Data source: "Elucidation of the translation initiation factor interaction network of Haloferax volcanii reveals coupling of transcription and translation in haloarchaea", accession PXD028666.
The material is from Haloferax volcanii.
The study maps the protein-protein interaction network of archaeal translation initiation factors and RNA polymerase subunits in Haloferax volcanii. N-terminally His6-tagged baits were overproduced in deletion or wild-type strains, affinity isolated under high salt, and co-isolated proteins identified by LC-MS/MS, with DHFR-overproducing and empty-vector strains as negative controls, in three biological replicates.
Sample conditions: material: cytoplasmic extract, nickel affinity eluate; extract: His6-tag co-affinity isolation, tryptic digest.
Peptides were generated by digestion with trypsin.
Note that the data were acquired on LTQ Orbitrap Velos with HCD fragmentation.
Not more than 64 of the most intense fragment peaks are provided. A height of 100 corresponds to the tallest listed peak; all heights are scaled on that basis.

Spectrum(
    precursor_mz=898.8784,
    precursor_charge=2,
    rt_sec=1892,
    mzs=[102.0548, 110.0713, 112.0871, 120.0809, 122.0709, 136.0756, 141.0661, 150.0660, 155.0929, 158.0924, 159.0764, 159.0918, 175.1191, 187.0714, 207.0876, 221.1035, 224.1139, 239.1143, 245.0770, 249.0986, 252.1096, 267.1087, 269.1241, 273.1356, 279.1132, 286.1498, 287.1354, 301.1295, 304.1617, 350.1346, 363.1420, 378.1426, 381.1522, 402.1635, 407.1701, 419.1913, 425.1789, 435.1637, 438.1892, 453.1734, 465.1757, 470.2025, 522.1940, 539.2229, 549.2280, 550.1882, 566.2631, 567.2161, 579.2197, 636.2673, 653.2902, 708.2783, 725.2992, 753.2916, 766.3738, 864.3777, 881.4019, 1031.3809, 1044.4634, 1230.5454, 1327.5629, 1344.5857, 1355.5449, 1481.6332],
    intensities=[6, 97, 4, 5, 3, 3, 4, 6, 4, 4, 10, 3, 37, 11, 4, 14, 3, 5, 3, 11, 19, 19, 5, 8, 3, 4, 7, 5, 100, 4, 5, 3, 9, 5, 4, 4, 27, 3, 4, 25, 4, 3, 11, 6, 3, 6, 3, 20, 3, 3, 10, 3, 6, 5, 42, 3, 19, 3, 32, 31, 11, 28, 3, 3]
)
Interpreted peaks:
- 175.1191: y1
- 304.1617: y2
- 419.1913: y3
- 566.2631: y4
- 653.2902: y5
- 766.3738: y6
- 881.4019: y7
- 1044.4634: y8
- 1230.5454: y9
- 1344.5857: y10
- 1481.6332: y11
- 187.0714: b2
- 453.1734: b4
- 567.2161: b5
- 753.2916: b6
- 1031.3809: b8
- 158.0924: y1-NH3
- 286.1498: y2-H2O
- 287.1354: y2-NH3
- 402.1635: y3-NH3
- 549.2280: y4-NH3
- 636.2673: y5-NH3
- 864.3777: y7-NH3
- 1327.5629: y10-NH3
- 435.1637: b4-H2O
- 550.1882: b5-NH3
- 159.0764: a2
- 425.1789: a4
- 539.2229: a5
- 725.2992: a6
- 224.1139: int HN-CO
- 239.1143: int EH-CO
- 245.0770: int DE
- 249.0986: int EH-H2O
- 252.1096: int HN
- 267.1087: int EH
- 273.1356: int NW-CO
- 301.1295: int NW
- 350.1346: int SFD
- 363.1420: int EHN-H2O
- 381.1522: int EHN
- 438.1892: int HNW
- 465.1757: int WYD
- 579.2197: int NWYD
- 102.0548: immonium E
- 110.0713: immonium H
- 112.0871: immonium R-NH3
- 120.0809: immonium F
- 136.0756: immonium Y
- 159.0918: immonium W
Peptide candidates: {"GEEHNWYDLSFDER": "99%"}
Calculated mass: 1795.7438 Da
Intensity explained: 91%
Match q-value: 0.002
Observed mass: 1795.742 Da